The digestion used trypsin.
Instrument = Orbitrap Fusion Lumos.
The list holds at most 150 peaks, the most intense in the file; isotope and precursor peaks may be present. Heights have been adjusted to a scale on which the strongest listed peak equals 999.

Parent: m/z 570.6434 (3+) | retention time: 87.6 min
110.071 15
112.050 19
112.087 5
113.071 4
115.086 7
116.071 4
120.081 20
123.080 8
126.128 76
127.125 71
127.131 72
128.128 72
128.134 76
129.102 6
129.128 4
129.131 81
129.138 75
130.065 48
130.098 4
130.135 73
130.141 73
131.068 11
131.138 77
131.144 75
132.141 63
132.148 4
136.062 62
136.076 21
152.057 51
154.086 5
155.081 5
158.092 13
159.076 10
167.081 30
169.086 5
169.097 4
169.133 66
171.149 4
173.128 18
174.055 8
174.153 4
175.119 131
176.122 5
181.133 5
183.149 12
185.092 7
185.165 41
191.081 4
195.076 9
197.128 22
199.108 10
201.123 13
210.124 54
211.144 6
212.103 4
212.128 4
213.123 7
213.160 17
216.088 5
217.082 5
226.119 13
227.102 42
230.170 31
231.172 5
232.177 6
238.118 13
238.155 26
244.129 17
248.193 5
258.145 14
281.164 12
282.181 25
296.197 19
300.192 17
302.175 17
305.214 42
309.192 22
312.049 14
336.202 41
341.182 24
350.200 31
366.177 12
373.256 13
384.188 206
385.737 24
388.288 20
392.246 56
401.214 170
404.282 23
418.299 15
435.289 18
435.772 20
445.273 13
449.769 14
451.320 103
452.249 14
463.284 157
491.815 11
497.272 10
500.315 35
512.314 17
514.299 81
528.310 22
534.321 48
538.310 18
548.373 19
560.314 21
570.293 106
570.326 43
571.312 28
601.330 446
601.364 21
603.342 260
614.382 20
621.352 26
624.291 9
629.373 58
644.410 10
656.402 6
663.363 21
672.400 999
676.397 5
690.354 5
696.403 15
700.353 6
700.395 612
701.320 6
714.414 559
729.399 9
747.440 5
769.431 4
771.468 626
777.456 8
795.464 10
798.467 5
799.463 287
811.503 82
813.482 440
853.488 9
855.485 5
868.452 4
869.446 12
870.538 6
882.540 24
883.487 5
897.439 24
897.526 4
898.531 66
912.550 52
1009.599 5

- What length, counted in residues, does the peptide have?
  The peptide has 13 residues.

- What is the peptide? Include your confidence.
  #1 [+304.2071]-SAAS[+79.9663]PVVISIPER (99%)

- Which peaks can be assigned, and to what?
  112.09 imm R-NH3, 126.13 tag reporter, 127.13 tag reporter, 127.13 tag reporter, 128.13 tag reporter, 128.13 tag reporter, 129.13 tag reporter, 129.13 tag reporter, 129.14 tag reporter, 130.14 tag reporter, 130.14 tag reporter, 131.14 tag reporter, 131.14 tag reporter, 132.14 tag reporter, 132.15 tag reporter, 158.09 y1-NH3, 169.13 int. PV-CO, 173.13 int. IS-CO, 175.12 y1, 176.12 y1 iso1, 183.15 int. IP-CO, 185.17 int. VI-CO, 197.13 int. PV, 199.11 int. PE-CO, 201.12 int. IS, 211.14 int. IP, 213.16 int. VI, 227.10 int. PE, 282.18 int. VIS-H2O, 296.20 int. PVV, 300.19 int. VIS, 305.21 cleaved tag, 384.19 y3-NH3, 392.25 b1, 401.21 y3, 435.29 a2, 445.27 b2-H2O, 463.28 b2, 497.27 y4-NH3, 514.30 y4, 534.32 b3, 601.33 y5, 603.34 b4-H3PO4, 696.40 y6-H2O, 700.40 b5-H3PO4, 701.32 b4, 714.41 y6, 795.46 y7-H2O, 799.46 b6-H3PO4, 813.48 y7, 869.45 a6, 897.44 b6, 898.53 b7-H3PO4, 912.55 y8, 1009.60 y9

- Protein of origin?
  Protein SON (Son, Q9QX47), residues 1791 to 1803.

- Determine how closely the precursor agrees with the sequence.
  The expected m/z is 570.6435, making the error -0.1 ppm.